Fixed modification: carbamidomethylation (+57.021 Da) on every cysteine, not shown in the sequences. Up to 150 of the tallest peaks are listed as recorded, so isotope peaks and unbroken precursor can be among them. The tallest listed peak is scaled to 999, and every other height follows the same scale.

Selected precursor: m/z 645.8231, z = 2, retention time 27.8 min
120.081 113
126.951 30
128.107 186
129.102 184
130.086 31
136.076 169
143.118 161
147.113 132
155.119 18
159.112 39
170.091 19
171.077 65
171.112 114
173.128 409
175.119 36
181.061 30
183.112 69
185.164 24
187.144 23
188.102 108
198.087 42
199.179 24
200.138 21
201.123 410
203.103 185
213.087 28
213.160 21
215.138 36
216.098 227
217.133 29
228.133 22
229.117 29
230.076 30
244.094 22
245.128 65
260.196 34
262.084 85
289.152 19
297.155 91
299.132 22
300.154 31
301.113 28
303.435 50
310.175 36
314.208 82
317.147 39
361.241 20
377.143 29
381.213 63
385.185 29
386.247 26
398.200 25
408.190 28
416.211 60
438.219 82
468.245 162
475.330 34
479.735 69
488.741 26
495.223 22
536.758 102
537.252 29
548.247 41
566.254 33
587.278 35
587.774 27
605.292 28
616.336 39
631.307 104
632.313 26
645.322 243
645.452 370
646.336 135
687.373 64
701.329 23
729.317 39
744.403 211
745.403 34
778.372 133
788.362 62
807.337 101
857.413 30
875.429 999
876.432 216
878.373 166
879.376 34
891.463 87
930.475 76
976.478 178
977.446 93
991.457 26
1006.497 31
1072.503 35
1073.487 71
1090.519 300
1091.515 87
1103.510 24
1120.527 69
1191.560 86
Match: VTNTPFYSAYK
ID confidence: 0.99
Mods: none; Elemental formula: C61H87N13O18; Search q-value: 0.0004; Neutral mass: 1289.632 Da; Termini: one end was not made by the enzyme; Order taken from the database: none
Annotation: 120.081 = Imm-F, 129.102 = y1-H2O, 130.086 = y1-NH3, 136.076 = Imm-Y, 147.113 = y1, 173.128 = a2, 183.112 = b2-H2O, 188.102 = int. TN-CO, 198.087 = int. TN-H2O, 201.123 = b2, 216.098 = int. TN, 217.133 = int. PF-CO, 245.128 = int. PF, 297.155 = b3-H2O, 310.175 = y2, 317.147 = int. TNT, 381.213 = y3, 398.200 = b4-H2O, 408.190 = int. PFY, 416.211 = b4, 438.219 = y7^2, 468.245 = y4, 479.735 = y8-H2O^2, 488.741 = y8^2, 495.223 = int. PFYS, 536.758 = y9-H2O^2, 537.252 = y9-NH3^2, 587.278 = y10-H2O^2, 631.307 = y5, 632.313 = y5 13C, 778.372 = y6, 857.413 = y7-H2O, 875.429 = y7, 876.432 = y7 13C, 976.478 = y8, 1072.503 = y9-H2O, 1073.487 = y9-NH3, 1090.519 = y9, 1091.515 = y9 13C, 1191.560 = y10

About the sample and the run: The proteins were cleaved with trypsin. MS2 fragmentation method: HCD.